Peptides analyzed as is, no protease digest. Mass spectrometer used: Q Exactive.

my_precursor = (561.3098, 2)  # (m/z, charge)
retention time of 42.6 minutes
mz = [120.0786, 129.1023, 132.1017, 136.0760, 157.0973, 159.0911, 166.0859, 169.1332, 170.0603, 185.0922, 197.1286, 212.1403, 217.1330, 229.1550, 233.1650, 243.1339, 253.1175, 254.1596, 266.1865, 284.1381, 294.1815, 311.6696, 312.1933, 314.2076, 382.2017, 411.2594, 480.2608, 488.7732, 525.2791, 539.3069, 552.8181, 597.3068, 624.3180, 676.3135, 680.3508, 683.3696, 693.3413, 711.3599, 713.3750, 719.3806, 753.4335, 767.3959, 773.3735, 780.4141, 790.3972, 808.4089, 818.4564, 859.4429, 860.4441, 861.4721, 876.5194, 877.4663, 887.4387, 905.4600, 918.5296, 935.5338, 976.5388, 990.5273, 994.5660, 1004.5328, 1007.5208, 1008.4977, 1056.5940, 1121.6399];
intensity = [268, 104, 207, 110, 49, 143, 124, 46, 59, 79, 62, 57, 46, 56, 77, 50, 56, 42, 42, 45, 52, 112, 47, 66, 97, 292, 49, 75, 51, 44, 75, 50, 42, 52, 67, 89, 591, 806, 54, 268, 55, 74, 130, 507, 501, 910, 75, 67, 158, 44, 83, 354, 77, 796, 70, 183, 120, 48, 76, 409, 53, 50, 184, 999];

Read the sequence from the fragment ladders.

For precursor m/z 561.3098 and charge 2+: neutral mass 1120.605 Da.

y series, reading in from the C-terminus, initial value water plus a proton (19.018):
y(n) 314.2076: +295.1898 = a gap that this step does not resolve
y(n) 411.2594: +97.0518 = P
y(n) 935.5338: +524.2744 = a gap that this step does not resolve
Delta (MH+ - last y): 186.08 = W

b series, N-terminal end first, starting from the mass of a proton (1.007):
b2 284.1381: +283.1308 = a gap, perhaps P + W
b(n) 624.3180: +340.1799 = a gap that this step does not resolve
b(n) 711.3599: +87.0419 = S
b(n) 808.4089: +97.0490 = P
b(n) 905.4600: +97.0511 = P
b(n) 1004.5328: +99.0728 = V
Delta (MH+ - H2O - last b): 99.07 = V

Between the cleavages of b 284.1381 and y 935.5338, by the precursor mass: 97.05 = P

The steps fix WP(340.1799 Da)SPPVV, where a mass stands for residues that they leave open.

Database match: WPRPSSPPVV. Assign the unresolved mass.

340.1799: RPS, 340.186 by calculation
Whole peptide: calculated 1120.603 Da, measured 1120.605.

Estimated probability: 99%
Marked peaks: y3 +PVV = 314.2076; y4 +P = 411.2594; y9 = 935.5338; b2 +WP = 284.1381; b5 +RPS = 624.3180; b6 +S = 711.3599; b7 +P = 808.4089; b8 +P = 905.4600; b9 +V = 1004.5328; b6-18 = 693.3413; b7-18 = 790.3972; b8-18 = 887.4387; a7 = 780.4141; a8 = 877.4663; a9 = 976.5388; internal-PS-28 = 157.0973; internal-PV-28 = 169.1332; internal-PS = 185.0922; internal-PV = 197.1286; internal-PR = 254.1596; internal-PPV = 294.1815; internal-PRPSS = 525.2791; imm(W) = 159.0911